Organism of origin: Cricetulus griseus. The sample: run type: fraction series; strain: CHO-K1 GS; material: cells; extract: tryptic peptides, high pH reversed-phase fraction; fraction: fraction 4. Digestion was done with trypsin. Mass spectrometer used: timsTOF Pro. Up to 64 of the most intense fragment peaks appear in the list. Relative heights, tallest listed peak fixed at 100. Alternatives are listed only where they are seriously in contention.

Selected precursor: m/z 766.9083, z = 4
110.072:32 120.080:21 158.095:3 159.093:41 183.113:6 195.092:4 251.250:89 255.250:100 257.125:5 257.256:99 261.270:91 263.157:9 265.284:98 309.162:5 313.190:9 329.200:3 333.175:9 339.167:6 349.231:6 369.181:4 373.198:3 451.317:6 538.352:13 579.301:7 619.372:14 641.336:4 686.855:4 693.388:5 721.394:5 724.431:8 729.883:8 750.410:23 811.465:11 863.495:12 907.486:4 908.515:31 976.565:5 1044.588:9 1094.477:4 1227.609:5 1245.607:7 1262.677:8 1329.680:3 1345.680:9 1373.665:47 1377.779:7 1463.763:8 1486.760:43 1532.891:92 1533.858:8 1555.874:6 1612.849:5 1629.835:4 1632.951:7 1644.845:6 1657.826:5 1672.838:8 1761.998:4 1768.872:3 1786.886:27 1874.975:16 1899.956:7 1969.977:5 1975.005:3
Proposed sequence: [+304.2071]-TGPFAEHSNQLWNISAVPSWSK[+304.2071] (99%)
Modifications: a TMTpro tag on the N-terminus and a TMTpro tag on K22; Formula: C128[13C]14H212N32[15N]4O39; Theoretical neutral mass: 3063.6063 Da; Matched intensity: 29%; Cleavages seen: 12 of 21; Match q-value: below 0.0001; Precursor neutral mass: 3063.604 Da
Annotation:
110.072	Imm-H
120.080	Imm-F
159.093	Imm-W
451.317	y1
538.352	y2
724.431	y3
811.465	y4
907.486	b6
908.515	y5
1227.609	b9-H2O
1245.607	b9
1345.680	a10
1373.665	b10
1486.760	b11
1644.845	a12
1672.838	b12
1768.872	b13-H2O
1786.886	b13
1899.956	b14
1969.977	b15-NH3